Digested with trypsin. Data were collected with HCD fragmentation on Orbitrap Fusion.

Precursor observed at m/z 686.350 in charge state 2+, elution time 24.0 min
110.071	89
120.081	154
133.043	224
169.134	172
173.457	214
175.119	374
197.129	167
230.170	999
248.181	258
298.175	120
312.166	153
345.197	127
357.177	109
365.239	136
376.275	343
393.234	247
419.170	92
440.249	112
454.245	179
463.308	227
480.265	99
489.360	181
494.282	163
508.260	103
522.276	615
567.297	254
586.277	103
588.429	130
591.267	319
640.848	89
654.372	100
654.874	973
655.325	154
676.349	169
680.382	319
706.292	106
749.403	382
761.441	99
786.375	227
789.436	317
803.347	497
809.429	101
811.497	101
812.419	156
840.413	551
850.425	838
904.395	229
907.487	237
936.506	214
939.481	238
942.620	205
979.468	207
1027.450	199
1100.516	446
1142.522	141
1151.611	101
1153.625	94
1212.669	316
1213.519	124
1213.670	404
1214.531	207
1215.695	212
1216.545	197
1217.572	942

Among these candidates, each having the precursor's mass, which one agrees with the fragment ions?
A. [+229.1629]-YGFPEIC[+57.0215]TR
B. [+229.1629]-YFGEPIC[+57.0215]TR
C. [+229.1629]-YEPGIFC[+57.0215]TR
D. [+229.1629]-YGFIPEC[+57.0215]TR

Pick C, [+229.1629]-YEPGIFC[+57.0215]TR. Number of matched b and y ions: 4 for A, 4 for B, 8 for C and 4 for D.

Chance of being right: 0.99
Fragment matches:
mz,ion
120.08,immonium F
133.04,immonium C(cam)
175.12,y1
230.17,whole tag
365.24,a1
393.23,b1
419.17,y3-NH3
494.28,a2
522.28,b2
676.35,b4
761.44,a5
789.44,b5
850.43,y7
936.51,b6
979.47,y8